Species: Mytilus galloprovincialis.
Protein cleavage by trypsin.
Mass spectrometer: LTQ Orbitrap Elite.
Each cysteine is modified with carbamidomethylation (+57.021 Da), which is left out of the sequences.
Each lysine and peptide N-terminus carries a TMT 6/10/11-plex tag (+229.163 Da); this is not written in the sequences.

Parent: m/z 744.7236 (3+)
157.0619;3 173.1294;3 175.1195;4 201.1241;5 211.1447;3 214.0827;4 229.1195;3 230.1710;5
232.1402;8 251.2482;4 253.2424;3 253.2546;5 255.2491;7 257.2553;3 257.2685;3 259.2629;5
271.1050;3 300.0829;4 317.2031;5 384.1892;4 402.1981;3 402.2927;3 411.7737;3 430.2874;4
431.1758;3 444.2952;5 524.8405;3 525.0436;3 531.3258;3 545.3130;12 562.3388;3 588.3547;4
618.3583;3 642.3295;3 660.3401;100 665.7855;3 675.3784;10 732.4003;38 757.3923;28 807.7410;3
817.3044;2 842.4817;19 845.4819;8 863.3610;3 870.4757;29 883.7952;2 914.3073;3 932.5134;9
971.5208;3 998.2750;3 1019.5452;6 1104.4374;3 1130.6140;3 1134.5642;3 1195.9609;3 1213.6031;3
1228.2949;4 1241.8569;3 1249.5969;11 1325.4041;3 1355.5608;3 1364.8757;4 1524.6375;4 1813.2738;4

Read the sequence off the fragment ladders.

Precursor (3+) at m/z 744.7236: neutral mass 2231.149 Da.

From the C-terminus, the y series, with water plus one proton (19.018) as its origin:
y1 175.1195: +156.1017 = R
y2 232.1402: +57.0207 = G
y4 444.2952: +212.1550 = a gap that could be L/I + V
y5 531.3258: +87.0306 = S
y6 618.3583: +87.0325 = S
y7 675.3784: +57.0201 = G
y8 732.4003: +57.0219 = G
y9 845.4819: +113.0816 = L/I
y10 932.5134: +87.0315 = S
y11 1019.5452: +87.0318 = S
y12 1134.5642: +115.0190 = D
y13 1249.5969: +115.0327 = D
Beyond the last y ion, up to the whole peptide (MH+): 982.56 = a gap of unknown composition

b fragments, read from the N-terminus, starting with one proton (1.007):
b1 317.2031: +316.1958 = S with the terminal +229.16
b2 430.2874: +113.0843 = L/I
b3 545.3130: +115.0256 = D
b4 660.3401: +115.0271 = D
b5 757.3923: +97.0522 = P
b6 870.4757: +113.0834 = L/I
b ion 1213.6031: +343.1274 = a gap of unknown composition

Across the two ladders, b 870.4757 to the complement of y 1249.5969: 113.09 = L/I

Sequence with mass gaps: SLDDPLLDDSSLGGSS[212.1550 Da]GR. I and L are not distinguished.

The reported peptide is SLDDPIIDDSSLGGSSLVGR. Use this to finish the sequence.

212.1550 = LV (calculated 212.152)
The peptide's calculated mass is 2231.148 Da.

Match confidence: very strong, 99%
Peaks accounted for: 173.1294 -> SL-CO internal | 175.1195 -> y1+ | 201.1241 -> SL internal | 211.1447 -> PI internal | 229.1195 -> LD internal | 230.1710 -> cleaved tag | 232.1402 -> y2+ | 317.2031 -> b1+ | 402.2927 -> a2+ | 430.2874 -> b2+ | 431.1758 -> IDDS internal | 444.2952 -> y4+ | 531.3258 -> y5+ | 545.3130 -> b3+ | 618.3583 -> y6+ | 642.3295 -> b4-H2O+ | 660.3401 -> b4+ | 675.3784 -> y7+ | 732.4003 -> y8+ | 757.3923 -> b5+ | 842.4817 -> a6+ | 845.4819 -> y9+ | 870.4757 -> b6+ | 932.5134 -> y10+ | 1019.5452 -> y11+ | 1134.5642 -> y12+ | 1213.6031 -> b9+ | 1249.5969 -> y13+